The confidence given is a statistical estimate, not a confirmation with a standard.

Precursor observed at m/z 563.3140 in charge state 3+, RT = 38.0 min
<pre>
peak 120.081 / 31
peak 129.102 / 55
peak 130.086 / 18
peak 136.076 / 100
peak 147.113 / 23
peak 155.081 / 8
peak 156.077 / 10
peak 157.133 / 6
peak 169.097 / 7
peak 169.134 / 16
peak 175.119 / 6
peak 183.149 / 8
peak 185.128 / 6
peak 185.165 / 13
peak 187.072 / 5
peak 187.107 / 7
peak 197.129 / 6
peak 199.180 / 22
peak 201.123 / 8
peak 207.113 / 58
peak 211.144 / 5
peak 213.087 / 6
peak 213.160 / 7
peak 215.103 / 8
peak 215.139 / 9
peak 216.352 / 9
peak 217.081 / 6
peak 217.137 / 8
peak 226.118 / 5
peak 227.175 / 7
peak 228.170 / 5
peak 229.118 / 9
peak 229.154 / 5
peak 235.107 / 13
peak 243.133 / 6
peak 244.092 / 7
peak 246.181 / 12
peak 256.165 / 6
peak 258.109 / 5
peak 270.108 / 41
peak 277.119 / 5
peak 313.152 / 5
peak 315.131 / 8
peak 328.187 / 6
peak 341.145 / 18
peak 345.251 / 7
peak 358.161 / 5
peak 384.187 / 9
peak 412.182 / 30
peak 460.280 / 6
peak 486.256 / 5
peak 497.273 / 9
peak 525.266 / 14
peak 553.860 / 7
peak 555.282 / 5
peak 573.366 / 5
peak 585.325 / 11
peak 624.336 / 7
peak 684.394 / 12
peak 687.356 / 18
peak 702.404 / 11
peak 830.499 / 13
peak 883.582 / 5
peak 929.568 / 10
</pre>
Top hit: YAPGDAAIVKELDVVK, probability 0.99
Modifications: none
Molecular formula: C77H126N18O24
Calculated monoisotopic mass: 1686.9192 Da
Intensity explained: 61%
Bond coverage: 9 of 15
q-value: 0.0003
Measured neutral mass: 1686.920 Da
Residues the ladder does not order: Y1-A2, P3-I8
Peaks accounted for: y1-H2O (129.102), y1-NH3 (130.086), immonium Y (136.076), y1 (147.113), a2 (207.113), int(APG) (226.118), y2-H2O (228.170), y2-NH3 (229.154), b2 (235.107), int(GDA) (244.092), y2 (246.181), int(AAI) (256.165), int(DAA) (258.109), int(PGD) (270.108), int(GDAA) (315.131), int(LDV) (328.187), int(APGD) (341.145), y3 (345.251), int(ELD) (358.161), int(PGDAA) (412.182), y4 (460.280), int(KELD) (486.256), int(PGDAAI) (525.266), y5 (573.366), y6-H2O (684.394), y6 (702.404), y7 (830.499), y8 (929.568)

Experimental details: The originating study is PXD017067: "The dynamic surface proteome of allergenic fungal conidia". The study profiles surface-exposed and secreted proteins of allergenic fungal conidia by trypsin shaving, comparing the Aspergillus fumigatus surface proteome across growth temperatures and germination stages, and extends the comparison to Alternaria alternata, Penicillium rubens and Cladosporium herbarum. Recorded for this sample: organism: Alternaria alternata; material: resting conidia. Digestion enzyme: trypsin. The peptides were measured on Q Exactive.